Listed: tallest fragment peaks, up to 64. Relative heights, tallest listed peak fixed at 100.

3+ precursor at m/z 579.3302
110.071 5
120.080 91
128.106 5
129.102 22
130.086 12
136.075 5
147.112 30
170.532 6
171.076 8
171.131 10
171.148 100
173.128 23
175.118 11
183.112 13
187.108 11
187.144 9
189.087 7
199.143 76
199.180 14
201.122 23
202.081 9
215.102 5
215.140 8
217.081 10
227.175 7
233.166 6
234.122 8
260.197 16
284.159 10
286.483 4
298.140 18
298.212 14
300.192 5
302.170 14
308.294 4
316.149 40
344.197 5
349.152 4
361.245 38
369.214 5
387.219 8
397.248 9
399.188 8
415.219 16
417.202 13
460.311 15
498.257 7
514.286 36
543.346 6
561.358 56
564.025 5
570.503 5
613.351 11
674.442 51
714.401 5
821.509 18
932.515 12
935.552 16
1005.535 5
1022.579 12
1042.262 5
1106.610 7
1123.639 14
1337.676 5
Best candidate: VVVTDVTSNFLTVTIK (prob. 0.99)
Mass error: -4.6 ppm; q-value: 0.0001; Protein's organism: Homo sapiens; Observed mass: 1734.969 Da
Matched peaks:
110.071 5 = unassigned
120.080 91 = F immonium
128.106 5 = unassigned
129.102 22 = y1-H2O
130.086 12 = y1-NH3
136.075 5 = unassigned
147.112 30 = y1
170.532 6 = unassigned
171.076 8 = internal TS-H2O
171.131 10 = unassigned
171.148 100 = a2
173.128 23 = internal VT-CO
175.118 11 = unassigned
183.112 13 = internal VT-H2O
187.108 11 = internal DV-CO
187.144 9 = internal LT-CO
189.087 7 = internal TS
199.143 76 = b2
199.180 14 = unassigned
201.122 23 = internal VT
202.081 9 = internal SN
215.102 5 = internal DV
215.140 8 = internal LT
217.081 10 = internal TD
227.175 7 = unassigned
233.166 6 = unassigned
234.122 8 = unassigned
260.197 16 = y2
284.159 10 = internal TVT-H2O
286.483 4 = unassigned
298.140 18 = internal VTD-H2O
298.212 14 = b3
300.192 5 = internal VVT
302.170 14 = internal TVT
308.294 4 = unassigned
316.149 40 = internal VTD
344.197 5 = unassigned
349.152 4 = internal SNF
361.245 38 = y3
369.214 5 = unassigned
387.219 8 = unassigned
397.248 9 = unassigned
399.188 8 = unassigned
415.219 16 = internal VVTD
417.202 13 = unassigned
460.311 15 = y4
498.257 7 = unassigned
514.286 36 = b5
543.346 6 = y5-H2O
561.358 56 = y5
564.025 5 = unassigned
570.503 5 = unassigned
613.351 11 = b6
674.442 51 = y6
714.401 5 = b7
821.509 18 = y7
932.515 12 = unassigned
935.552 16 = y8
1005.535 5 = unassigned
1022.579 12 = y9
1042.262 5 = unassigned
1106.610 7 = y10-NH3
1123.639 14 = y10
1337.676 5 = unassigned

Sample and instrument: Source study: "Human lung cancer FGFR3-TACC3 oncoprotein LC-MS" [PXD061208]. Origin (species): Homo sapiens. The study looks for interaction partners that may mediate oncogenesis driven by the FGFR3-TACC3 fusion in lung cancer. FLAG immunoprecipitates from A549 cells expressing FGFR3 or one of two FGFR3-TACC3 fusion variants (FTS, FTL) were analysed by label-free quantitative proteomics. RIPA lysis, anti-FLAG M2 bead immunoprecipitation, FASP trypsin digestion; nanoLC (C18, 60 min gradient) on Orbitrap Exploris 480 with FAIMS (-40/-60 V), DDA HCD, label-free. Sample details: strain: A549; material: cell lysate immunoprecipitate; genotype: FGFR3 overexpression; extract: anti-FLAG immunoprecipitation. The digestion used trypsin. Mass spectrometer: Orbitrap Exploris 480. Fragmentation method: HCD.